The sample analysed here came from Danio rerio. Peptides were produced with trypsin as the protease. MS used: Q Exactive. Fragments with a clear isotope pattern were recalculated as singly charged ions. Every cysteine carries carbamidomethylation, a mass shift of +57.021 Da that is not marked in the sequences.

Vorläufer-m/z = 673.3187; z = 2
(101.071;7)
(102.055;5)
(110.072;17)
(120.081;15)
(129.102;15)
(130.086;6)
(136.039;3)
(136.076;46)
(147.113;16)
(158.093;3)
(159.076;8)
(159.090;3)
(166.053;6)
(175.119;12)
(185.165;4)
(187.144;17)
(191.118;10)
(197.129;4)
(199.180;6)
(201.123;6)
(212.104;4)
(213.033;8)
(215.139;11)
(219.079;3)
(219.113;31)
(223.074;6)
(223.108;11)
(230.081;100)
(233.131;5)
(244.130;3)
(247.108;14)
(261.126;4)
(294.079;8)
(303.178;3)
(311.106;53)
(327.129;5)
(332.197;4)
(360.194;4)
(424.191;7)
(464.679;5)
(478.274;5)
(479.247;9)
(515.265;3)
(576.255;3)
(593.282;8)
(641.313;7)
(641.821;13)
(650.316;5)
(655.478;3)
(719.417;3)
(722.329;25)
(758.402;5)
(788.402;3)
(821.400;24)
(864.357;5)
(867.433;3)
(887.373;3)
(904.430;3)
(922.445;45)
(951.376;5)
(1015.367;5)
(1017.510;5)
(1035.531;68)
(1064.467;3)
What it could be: {"YM(+15.99)LTVENSSGTK": 0.99}
Mods: oxidation on M2
Chemical formula: C56H92N14O22S
Theoretical neutral mass: 1344.6231 Da
Error: -0.2 ppm
Matched intensity: 54%
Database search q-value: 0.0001
Precursor neutral mass: 1344.623 Da
Peak identities: 102.055 [immonium E]; 129.102 [y1-H2O]; 130.086 [y1-NH3]; 136.076 [immonium Y]; 147.113 [y1]; 159.076 [int GT]; 187.144 [int LT-CO]; 197.129 [int LT-H2O]; 201.123 [int TV]; 215.139 [int LT]; 233.131 [int M(+15.99)L-CO]; 247.108 [b2-CH4SO]; 261.126 [int M(+15.99)L]; 311.106 [b2]; 360.194 [b3-CH4SO]; 424.191 [b3]; 479.247 [y5]; 576.255 [y6-NH3]; 593.282 [y6]; 722.329 [y7]; 821.400 [y8]; 904.430 [y9-H2O]; 922.445 [y9]; 1017.510 [y10-H2O]; 1035.531 [y10]